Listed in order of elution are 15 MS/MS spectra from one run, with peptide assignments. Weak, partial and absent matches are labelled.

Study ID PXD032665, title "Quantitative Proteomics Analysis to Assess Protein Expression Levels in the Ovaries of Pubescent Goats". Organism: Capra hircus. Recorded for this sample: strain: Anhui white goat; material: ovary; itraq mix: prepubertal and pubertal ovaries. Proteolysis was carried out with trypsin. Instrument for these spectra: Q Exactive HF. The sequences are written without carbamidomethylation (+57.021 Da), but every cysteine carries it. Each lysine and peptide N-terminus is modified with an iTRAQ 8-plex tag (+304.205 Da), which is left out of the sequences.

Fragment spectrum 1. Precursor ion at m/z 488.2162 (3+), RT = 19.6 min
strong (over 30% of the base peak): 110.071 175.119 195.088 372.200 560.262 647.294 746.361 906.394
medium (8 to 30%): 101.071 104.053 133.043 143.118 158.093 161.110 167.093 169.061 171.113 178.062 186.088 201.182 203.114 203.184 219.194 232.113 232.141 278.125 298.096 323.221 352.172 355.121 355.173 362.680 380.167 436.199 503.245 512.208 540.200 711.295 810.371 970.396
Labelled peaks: none
Call: no peptide assigned

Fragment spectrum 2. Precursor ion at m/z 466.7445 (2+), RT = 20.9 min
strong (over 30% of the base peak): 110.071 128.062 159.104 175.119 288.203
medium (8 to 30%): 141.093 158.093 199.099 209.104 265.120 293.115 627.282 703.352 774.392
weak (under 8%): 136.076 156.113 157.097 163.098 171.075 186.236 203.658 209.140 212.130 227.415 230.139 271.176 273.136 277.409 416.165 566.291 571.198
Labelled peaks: none
Call: unknown

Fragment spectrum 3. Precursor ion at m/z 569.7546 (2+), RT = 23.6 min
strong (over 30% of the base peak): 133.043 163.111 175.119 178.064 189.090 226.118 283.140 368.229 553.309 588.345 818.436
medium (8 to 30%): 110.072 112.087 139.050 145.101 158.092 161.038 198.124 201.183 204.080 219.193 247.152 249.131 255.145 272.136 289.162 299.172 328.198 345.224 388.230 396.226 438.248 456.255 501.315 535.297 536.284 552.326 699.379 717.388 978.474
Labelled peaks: none
Call: unknown

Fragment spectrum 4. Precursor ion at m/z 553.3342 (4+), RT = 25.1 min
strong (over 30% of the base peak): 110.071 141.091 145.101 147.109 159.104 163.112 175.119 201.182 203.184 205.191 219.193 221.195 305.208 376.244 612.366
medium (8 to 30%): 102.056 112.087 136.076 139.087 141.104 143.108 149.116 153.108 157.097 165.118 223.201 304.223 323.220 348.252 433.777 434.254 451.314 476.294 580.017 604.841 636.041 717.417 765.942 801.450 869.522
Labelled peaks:
* 376.244 = b1
* 175.119 = y1
* 612.366 = y10^3
* 580.017 = y9^3
* 604.841 = y7^2
* 102.056 = Imm-E
* 348.252 = a1
* 869.522 = y9^2
* 112.087 = Imm-R-NH3
Call: APPKEETELKR - 0.30

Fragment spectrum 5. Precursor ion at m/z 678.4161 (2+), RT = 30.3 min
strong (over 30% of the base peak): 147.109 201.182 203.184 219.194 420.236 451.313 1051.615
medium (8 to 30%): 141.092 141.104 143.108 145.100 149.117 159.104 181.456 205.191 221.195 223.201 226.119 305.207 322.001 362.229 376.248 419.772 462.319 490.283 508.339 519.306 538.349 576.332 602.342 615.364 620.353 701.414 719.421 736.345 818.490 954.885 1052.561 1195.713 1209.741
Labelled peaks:
* 420.236 = b1
* 451.313 = y1
* 620.353 = b3
* 719.421 = b4
* 519.306 = b2
* 538.349 = y2
* 602.342 = b3-H2O
* 701.414 = b4-H2O
* 818.490 = b5
Call: DVTVVSK - 0.90
Chemical formula: C46[13C]14H106N14[15N]2O18; Matched intensity: 32%

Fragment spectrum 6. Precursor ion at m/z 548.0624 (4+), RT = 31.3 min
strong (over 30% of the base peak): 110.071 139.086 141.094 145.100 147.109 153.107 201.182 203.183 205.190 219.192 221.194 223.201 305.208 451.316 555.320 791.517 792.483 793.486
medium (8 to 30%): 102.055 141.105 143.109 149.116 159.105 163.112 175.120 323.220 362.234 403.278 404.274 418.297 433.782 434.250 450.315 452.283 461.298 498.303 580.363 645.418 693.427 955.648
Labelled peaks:
* 451.316 = y1
* 555.320 = b4^2
* 434.250 = b1
* 102.055 = Imm-E
* 498.303 = b3^2
* 433.782 = b2^2
* 580.363 = y2
Call: EKENLCNLEK - 0.90
Chemical formula: C73[13C]21H161N24[15N]3O29S; Matched intensity: 18%

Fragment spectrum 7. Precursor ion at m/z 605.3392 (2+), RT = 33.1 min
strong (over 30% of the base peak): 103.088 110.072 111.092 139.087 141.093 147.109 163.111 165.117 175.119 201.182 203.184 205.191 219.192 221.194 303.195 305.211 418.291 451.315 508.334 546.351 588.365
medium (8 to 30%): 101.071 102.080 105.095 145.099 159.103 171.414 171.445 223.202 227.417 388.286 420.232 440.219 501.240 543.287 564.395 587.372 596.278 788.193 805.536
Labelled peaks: none
Call: unidentified

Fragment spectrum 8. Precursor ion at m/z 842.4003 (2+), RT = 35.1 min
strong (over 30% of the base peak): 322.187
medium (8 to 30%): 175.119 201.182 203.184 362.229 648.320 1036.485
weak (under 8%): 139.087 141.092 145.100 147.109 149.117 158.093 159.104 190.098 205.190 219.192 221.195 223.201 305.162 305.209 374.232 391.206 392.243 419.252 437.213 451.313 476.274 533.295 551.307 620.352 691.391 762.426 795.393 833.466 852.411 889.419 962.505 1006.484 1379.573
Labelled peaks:
* 322.187 = y2
* 1036.485 = b8
* 648.320 = y6
* 175.119 = y1
* 305.162 = y2-NH3
* 533.295 = b3
* 158.093 = y1-NH3
* 476.274 = b2
* 419.252 = b1
Call: NGGTCANGPDGGFR - 0.30

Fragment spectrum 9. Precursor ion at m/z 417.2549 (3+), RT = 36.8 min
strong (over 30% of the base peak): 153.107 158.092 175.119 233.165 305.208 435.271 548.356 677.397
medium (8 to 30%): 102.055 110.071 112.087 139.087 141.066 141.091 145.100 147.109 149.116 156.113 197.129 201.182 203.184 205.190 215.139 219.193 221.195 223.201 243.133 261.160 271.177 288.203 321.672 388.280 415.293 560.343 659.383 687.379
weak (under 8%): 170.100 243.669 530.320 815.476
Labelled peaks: none
Call: unknown

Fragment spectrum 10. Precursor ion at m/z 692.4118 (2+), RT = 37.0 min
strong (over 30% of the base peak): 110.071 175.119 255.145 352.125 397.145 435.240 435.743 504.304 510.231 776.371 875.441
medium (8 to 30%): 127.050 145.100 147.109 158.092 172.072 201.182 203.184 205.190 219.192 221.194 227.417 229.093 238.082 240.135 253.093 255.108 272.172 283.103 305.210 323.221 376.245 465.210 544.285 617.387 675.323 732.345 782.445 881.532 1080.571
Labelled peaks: none
Call: no peptide assigned

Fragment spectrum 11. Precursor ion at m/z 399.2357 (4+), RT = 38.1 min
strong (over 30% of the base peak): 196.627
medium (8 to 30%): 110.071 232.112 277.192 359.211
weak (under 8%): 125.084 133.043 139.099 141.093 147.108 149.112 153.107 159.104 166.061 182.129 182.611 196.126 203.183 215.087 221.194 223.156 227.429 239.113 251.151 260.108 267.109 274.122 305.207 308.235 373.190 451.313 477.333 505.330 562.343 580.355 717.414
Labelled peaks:
* 110.071 = Imm-H
* 359.211 = y3^2
* 580.355 = y2
* 451.313 = y1
* 717.414 = y3
* 562.343 = y2-H2O
Call: SQFPLHEK - 0.25

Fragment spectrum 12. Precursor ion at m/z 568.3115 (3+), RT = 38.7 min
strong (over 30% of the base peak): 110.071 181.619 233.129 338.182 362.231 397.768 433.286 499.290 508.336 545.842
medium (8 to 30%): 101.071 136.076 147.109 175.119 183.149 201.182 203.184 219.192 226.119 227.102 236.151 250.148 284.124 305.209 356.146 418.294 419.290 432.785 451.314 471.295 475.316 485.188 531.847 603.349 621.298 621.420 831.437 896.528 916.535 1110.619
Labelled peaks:
* 110.071 = Imm-H
* 338.182 = y2
* 499.290 = b2
* 362.231 = b1
* 471.295 = a2
* 250.148 = b2^2
* 831.437 = y7
* 175.119 = y1
* 621.298 = y5
* 284.124 = internal PAD
* 136.076 = Imm-Y
Call: GHIPYPLPADYR - 0.75

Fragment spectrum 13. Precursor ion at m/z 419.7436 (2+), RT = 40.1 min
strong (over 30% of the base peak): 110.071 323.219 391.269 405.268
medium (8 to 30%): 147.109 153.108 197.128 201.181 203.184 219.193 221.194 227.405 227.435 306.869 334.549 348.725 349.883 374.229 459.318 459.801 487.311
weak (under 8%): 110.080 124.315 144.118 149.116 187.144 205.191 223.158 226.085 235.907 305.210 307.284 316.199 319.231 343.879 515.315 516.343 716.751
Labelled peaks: none
Call: unidentified

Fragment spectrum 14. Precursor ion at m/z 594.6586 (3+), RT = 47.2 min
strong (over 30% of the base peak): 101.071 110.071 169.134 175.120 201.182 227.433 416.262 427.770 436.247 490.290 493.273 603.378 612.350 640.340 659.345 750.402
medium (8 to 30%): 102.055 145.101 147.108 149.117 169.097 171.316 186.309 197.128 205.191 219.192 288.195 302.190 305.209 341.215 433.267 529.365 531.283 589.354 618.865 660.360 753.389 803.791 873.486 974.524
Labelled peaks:
* 640.340 = b3
* 493.273 = b2
* 175.120 = y1
* 416.262 = y3
* 101.071 = Imm-Q
* 436.247 = b1
* 612.350 = a3
* 659.345 = y5
* 305.209 = intact tag
* 531.283 = y4
* 873.486 = y7
* 974.524 = y8
Call: MGFPATTLQDIQR - 0.90
Chemical formula: C71[13C]7H128N21[15N]O23S; Matched intensity: 34%

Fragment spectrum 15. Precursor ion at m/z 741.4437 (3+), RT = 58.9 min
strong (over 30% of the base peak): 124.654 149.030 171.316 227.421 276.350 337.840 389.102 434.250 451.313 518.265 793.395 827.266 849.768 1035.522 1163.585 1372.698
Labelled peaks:
* 793.395 = b5
* 1035.522 = b7
* 1163.585 = b8
* 451.313 = y1
* 434.250 = b1
* 1372.698 = b10-NH3
Call: ETSGNLEQLLLAVVK - 0.90
Chemical formula: C85[13C]14H172N24[15N]2O30; Matched intensity: 48%